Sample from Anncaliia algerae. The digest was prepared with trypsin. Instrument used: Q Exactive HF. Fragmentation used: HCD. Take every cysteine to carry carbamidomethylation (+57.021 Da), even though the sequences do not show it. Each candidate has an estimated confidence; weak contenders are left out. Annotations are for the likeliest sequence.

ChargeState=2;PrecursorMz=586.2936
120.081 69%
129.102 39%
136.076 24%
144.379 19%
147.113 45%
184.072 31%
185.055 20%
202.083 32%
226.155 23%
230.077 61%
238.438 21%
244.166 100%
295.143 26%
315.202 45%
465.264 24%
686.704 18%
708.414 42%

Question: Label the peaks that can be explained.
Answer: 120.081 (imm F), 129.102 (y(1)-H2O), 147.113 (y(1)), 202.083 (a(2)), 226.155 (y(2)-H2O), 230.077 (b(2)), 244.166 (y(2)), 295.143 (int. FF), 315.202 (y(3)), 708.414 (y(6))

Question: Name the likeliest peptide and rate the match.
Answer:
1. NDSFFFVAPK 99%

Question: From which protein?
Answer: GOLD domain-containing protein (H312_00606, A0A059F3V6), residues 84 to 93.